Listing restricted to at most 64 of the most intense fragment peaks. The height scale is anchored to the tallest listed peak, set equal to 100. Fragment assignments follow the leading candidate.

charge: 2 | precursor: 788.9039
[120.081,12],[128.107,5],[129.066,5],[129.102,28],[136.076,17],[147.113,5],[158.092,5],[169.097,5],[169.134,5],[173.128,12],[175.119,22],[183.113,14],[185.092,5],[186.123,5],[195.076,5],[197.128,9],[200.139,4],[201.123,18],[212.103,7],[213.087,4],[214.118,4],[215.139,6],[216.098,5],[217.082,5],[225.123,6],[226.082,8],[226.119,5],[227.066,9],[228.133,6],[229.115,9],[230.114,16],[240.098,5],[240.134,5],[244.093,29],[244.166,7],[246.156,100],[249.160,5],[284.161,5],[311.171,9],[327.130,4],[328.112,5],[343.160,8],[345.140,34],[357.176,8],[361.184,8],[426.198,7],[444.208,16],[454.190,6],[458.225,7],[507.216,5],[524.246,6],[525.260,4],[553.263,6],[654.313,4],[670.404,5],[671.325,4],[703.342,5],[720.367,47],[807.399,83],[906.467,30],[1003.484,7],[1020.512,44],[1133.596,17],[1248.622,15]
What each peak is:
- 175.119: y1 +R
- 246.156: y2 +A
- 361.184: y3 +D
- 524.246: y4 +Y
- 720.367: y6 +PV
- 807.399: y7 +S
- 906.467: y8 +V
- 1020.512: y9 +N
- 1133.596: y10 +L
- 1248.622: y11 +D
- 201.123: b2 +VT
- 444.208: b4 +QD
- 158.092: y1-NH3
- 507.216: y4-NH3
- 703.342: y6-NH3
- 1003.484: y9-NH3
- 183.113: b2-H2O
- 311.171: b3-H2O
- 426.198: b4-H2O
- 654.313: b6-NH3
- 173.128: a2
- 169.134: int(PV-CO)
- 185.092: int(SP)
- 186.123: int(NV-CO)
- 197.128: int(PV)
- 200.139: int(LN-CO)
- 212.103: int(TQ-H2O)
- 214.118: int(NV)
- 216.098: int(QD-CO)
- 228.133: int(LN)
- 230.114: int(TQ)
- 244.093: int(QD)
- 284.161: int(VSP)
- 327.130: int(TQD-H2O)
- 343.160: int(DLN)
- 345.140: int(TQD)
- 357.176: int(QDL)
- 458.225: int(TQDL)
- 136.076: imm(Y)
Shortlist:
  VTQDLNVSPVYDAR (confident, 99%)
Formula: C68H109N19O24 | Calculated monoisotopic mass: 1575.7893 Da | Explained intensity: 79% | Backbone bonds with an ion: 11 of 13 | Residues whose order the peaks leave open: V1-T2, P9-V10

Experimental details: Sample conditions: organism: Alternaria alternata; material: resting conidia. The sample was digested using trypsin. The instrument in this experiment was Q Exactive.